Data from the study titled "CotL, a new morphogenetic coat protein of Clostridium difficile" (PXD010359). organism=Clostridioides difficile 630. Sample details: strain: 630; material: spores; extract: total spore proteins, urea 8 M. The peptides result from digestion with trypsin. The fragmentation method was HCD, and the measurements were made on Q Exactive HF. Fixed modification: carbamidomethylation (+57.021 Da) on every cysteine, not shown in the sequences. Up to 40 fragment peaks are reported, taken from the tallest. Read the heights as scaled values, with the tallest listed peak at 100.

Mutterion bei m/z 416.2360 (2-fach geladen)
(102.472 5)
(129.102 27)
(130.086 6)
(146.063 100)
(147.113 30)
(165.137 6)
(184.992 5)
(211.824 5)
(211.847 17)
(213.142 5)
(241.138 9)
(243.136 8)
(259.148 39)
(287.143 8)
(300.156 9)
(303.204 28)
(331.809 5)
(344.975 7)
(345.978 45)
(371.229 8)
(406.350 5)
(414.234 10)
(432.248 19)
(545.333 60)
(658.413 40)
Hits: {"(+42.01)-MLLEGVK": "99%"}
Mods: acetylation on the N-terminus
Molecular formula: C37H66N8O11S
Explained intensity: 76%
Organism: Clostridioides difficile
Residues the ladder does not order: G5-V6
Assigned peaks: [(129.102, "y1-H2O"), (130.086, "y1-NH3"), (146.063, "a1"), (147.113, "y1"), (243.136, "internal LE"), (259.148, "a2"), (287.143, "b2"), (300.156, "internal LEG"), (303.204, "y3"), (414.234, "y4-H2O"), (432.248, "y4"), (545.333, "y5"), (658.413, "y6")]